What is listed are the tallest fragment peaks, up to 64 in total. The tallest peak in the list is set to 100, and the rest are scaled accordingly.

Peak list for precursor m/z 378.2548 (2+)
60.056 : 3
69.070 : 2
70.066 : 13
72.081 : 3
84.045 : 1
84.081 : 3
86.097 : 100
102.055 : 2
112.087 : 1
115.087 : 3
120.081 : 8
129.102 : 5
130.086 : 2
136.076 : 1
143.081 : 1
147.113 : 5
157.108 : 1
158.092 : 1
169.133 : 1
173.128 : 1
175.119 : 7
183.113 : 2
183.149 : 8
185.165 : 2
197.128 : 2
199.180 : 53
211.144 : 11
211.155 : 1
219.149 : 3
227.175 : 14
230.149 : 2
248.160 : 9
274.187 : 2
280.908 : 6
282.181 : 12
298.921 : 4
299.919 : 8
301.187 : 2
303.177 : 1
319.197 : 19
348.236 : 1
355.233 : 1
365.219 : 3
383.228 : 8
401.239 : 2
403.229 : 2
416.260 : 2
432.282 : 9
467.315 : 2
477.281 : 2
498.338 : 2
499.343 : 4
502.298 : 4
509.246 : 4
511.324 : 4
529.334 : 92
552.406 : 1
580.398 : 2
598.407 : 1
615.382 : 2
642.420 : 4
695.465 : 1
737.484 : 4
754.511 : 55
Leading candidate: ILPLATK (99%)
Mods: none
Elemental formula: C36H66N8O9
Calculated mass: 754.4953 Da
Error: -0.3 ppm
Intensity explained: 69%
Bond coverage: 6 of 6
Protein match: ABC-1 domain-containing protein (NVIE_027970, A0A060HKN0)
Position in protein: 191-197
Observed mass: 754.495 Da
Residues the ladder does not order: none
Fragment assignments: y1 (147.11) | y2 (248.16) | y3 (319.20) | y4 (432.28) | y5 (529.33) | y6 (642.42) | b2 (227.18) | y1-18 (129.10) | y1-17 (130.09) | y2-18 (230.15) | y3-18 (301.19) | y5-18 (511.32) | a2 (199.18) | LP-28 internal (183.15) | LP internal (211.14) | PLA internal (282.18) | PLAT internal (383.23) | immonium P (70.07) | immonium K-17 (84.08) | immonium L/I (86.10)

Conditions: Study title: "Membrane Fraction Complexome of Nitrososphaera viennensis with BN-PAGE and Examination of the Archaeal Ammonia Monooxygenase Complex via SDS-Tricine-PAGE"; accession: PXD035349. The biological source of the sample is Nitrososphaera viennensis EN76. Experimental condition: strain: EN76; material: membrane fraction; medium: freshwater medium with ammonium chloride and pyruvate; setting: continuous bioreactor culture; extract: n-dodecyl-beta-D-maltoside solubilised membrane proteins, gel bands. Protein cleavage by trypsin. The mass spectrometer was Q Exactive HF. Charge deconvolution was applied to those fragments whose charge was readable.